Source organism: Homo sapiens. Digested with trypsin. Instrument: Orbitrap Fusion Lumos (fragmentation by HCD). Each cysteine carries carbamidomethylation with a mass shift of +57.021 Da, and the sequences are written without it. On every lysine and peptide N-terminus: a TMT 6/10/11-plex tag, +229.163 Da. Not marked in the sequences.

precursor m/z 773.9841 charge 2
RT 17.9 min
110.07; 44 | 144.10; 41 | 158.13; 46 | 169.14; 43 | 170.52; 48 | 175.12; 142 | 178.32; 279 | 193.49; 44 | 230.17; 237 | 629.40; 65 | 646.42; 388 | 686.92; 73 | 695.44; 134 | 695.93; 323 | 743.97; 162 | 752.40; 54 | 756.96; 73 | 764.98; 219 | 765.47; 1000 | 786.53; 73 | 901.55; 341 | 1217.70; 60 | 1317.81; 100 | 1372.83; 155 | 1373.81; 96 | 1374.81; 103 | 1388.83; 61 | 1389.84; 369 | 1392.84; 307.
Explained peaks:
175.12,y(1) +R
646.42,y(3) +KN
786.53,b(3) +QKA
901.55,b(4) +D
1372.83,b(6) +KN
686.92,b(6)^2
629.40,y(3)-NH3
764.98,p-H2O^2
765.47,p-NH3^2
230.17,cleaved tag
Best hit: QKADKNR
Reliability: 55%